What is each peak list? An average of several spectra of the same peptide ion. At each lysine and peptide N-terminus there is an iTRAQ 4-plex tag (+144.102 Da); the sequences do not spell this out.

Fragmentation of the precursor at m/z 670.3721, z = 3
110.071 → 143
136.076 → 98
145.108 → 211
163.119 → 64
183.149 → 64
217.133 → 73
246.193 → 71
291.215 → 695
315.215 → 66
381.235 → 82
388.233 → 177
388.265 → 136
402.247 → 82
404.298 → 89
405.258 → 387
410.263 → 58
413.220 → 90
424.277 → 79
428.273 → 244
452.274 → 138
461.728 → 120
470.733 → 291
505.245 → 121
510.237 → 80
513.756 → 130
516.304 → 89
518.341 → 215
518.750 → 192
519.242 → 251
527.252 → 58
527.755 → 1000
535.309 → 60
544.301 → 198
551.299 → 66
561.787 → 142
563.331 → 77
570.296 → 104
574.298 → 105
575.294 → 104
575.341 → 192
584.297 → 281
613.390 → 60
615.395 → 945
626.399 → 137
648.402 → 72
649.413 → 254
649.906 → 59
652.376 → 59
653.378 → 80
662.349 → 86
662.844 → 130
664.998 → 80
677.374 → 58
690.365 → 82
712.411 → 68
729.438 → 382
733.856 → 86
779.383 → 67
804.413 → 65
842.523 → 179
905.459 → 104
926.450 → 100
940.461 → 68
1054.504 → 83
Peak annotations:
- 291.215: y1
- 405.258: y2
- 518.341: y3
- 615.395: y4
- 729.438: y5
- 842.523: y6
- 315.215: b2
- 452.274: b3
- 413.220: b7^2+
- 940.461: b8
- 470.733: b8^2+
- 1054.504: b9
- 527.755: b9^2+
- 584.297: b10^2+
- 388.233: y2-NH3
- 712.411: y5-NH3
- 461.728: b8-H2O^2+
- 518.750: b9-H2O^2+
- 519.242: b9-NH3^2+
- 575.294: b10-H2O^2+
- 424.277: a3
- 110.071: immonium H
- 145.108: whole tag
Top candidate: GIHTTGNDNIINPLNK 0.99
PTMs: only the fixed ones; Calculated mass: 2008.0945 Da; Backbone bonds with an ion: 11 of 15; Residues the ladder does not order: G1-I2, T4-N7

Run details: Organism(s): Plasmodium falciparum. MS/MS fragmentation: HCD.